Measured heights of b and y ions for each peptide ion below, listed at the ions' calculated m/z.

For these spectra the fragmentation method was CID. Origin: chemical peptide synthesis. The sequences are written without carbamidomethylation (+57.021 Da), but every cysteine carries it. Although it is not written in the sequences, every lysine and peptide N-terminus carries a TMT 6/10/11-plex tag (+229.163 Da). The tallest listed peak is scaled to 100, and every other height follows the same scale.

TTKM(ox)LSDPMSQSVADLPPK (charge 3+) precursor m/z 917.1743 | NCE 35
	[331.218, 1] = b1
	[376.276, 24] = y1
	[473.328, 10] = y2
	[525.325, 1] = b5²⁺
	[528.319, 9] = y8²⁺
	[568.841, 1] = b6²⁺
	[570.381, 62] = y3
	[626.355, 46] = b7²⁺
	[674.881, 1] = b8²⁺
	[683.465, 21] = y4
	[701.384, 1] = y11²⁺
	[740.401, 4] = b9²⁺
	[749.910, 1] = y12²⁺
	[783.917, 2] = b10²⁺
	[789.523, 3] = b3
	[798.492, 10] = y5
	[807.424, 2] = y13²⁺
	[847.947, 7] = b11²⁺
	[850.940, 8] = y14²⁺
	[869.529, 19] = y6
	[891.463, 10] = b12²⁺
	[940.997, 18] = b13²⁺
	[968.598, 5] = y7
	[976.515, 11] = b14²⁺
	[981.000, 1] = y16²⁺
	[1034.029, 60] = b15²⁺
	[1049.643, 2] = b5
	[1055.630, 5] = y8
	[1090.571, 100] = b16²⁺
	[1136.675, 2] = b6
	[1139.097, 2] = b17²⁺
	[1187.624, 4] = b18²⁺
	[1251.702, 9] = b7
	[1270.720, 2] = y10
	[1498.814, 10] = y12

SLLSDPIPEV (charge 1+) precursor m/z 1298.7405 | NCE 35
	[430.286, 5] = b2
	[543.370, 11] = b3
	[630.402, 9] = b4
	[745.429, 100] = b5
	[842.482, 13] = b6
	[955.566, 73] = b7
	[1052.619, 1] = b8
	[1181.661, 17] = b9

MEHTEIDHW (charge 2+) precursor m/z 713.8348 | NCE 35
	[342.156, 25] = y2
	[361.211, 5] = b1
	[364.684, 2] = b4²⁺
	[429.205, 9] = b5²⁺
	[457.183, 10] = y3
	[469.212, 1] = y7²⁺
	[485.747, 3] = b6²⁺
	[490.253, 12] = b2
	[543.260, 42] = b7²⁺
	[570.267, 10] = y4
	[611.790, 100] = b8²⁺
	[627.312, 13] = b3
	[699.310, 13] = y5
	[728.360, 4] = b4
	[800.357, 6] = y6
	[857.402, 31] = b5
	[937.416, 6] = y7
	[970.487, 32] = b6
	[1066.459, 3] = y8
	[1085.513, 91] = b7
	[1222.572, 2] = b8

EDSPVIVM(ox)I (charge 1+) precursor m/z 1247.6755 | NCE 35
	[474.240, 24] = b2
	[561.272, 12] = b3
	[658.325, 3] = b4
	[687.411, 5] = y6
	[757.393, 40] = b5
	[774.443, 5] = y7
	[870.477, 76] = b6
	[969.545, 100] = b7
	[1116.581, 32] = b8

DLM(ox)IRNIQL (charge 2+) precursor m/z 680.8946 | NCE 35
	[260.160, 6] = y2
	[322.198, 1] = y5²⁺
	[345.197, 57] = b1
	[373.245, 1] = y3
	[437.755, 11] = b5²⁺
	[458.281, 16] = b2
	[487.287, 2] = y4
	[494.776, 18] = b6²⁺
	[551.318, 24] = b7²⁺
	[605.317, 20] = b3
	[615.347, 100] = b8²⁺
	[643.389, 13] = y5
	[718.401, 15] = b4
	[756.473, 15] = y6
	[874.502, 3] = b5
	[903.508, 8] = y7
	[988.545, 1] = b6
	[1016.592, 40] = y8
	[1101.629, 9] = b7

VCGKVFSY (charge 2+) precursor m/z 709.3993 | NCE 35
	[269.113, 1] = y2
	[329.239, 27] = b1
	[416.182, 2] = y3
	[452.278, 39] = b4²⁺
	[489.269, 16] = b2
	[501.812, 76] = b5²⁺
	[515.250, 1] = y4
	[545.284, 2] = y7²⁺
	[546.291, 5] = b3
	[575.346, 75] = b6²⁺
	[618.862, 100] = b7²⁺
	[872.508, 6] = y5
	[903.549, 4] = b4
	[929.529, 16] = y6
	[1002.617, 4] = b5
	[1089.560, 55] = y7